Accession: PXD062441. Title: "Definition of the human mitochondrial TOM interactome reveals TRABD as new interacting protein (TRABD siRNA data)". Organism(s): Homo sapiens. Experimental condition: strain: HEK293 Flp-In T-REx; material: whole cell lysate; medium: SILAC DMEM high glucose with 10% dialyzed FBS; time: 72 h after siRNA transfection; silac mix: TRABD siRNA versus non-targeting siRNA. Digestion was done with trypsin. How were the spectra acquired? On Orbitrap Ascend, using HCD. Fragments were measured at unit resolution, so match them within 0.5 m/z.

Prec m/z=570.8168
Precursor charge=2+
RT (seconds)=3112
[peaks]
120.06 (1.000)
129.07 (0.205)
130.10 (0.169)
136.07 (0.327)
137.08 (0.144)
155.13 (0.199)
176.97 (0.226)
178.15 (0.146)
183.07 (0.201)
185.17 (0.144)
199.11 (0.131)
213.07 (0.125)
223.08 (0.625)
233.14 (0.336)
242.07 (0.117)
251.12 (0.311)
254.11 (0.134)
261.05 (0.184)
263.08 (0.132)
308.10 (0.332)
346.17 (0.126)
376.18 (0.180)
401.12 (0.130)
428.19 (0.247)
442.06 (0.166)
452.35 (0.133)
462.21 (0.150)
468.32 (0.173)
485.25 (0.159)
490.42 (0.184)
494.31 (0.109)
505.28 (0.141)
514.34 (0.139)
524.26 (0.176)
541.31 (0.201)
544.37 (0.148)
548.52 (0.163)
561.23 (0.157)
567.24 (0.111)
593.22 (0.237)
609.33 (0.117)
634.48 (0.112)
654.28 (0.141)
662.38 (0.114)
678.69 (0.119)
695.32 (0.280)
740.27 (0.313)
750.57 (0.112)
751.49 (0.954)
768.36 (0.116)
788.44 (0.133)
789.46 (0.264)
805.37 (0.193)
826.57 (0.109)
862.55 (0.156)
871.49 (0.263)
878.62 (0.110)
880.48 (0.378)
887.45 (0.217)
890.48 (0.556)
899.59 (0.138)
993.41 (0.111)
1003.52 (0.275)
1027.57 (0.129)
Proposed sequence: HIIDNFFVK(+8)
Reliability: firm, 99%
Not ruled out: none
PTMs: a heavy SILAC label on K9 | Molecular formula: C49[13C]6H81N11[15N]2O13 | Theoretical neutral mass: 1139.6219 Da | Backbone bonds with an ion: 7 of 8 | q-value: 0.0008 | Protein's organism: Homo sapiens | Stretches of unproven order: I3-D4
Annotation:
155.13 → y1
254.11 → y2
401.12 → y3
662.38 → y5
890.48 → y7
1003.52 → y8
251.12 → b2
593.22 → b5
740.27 → b6
887.45 → b7
233.14 → b2-H2O
346.17 → b3-H2O
223.08 → a2
120.06 → Imm-F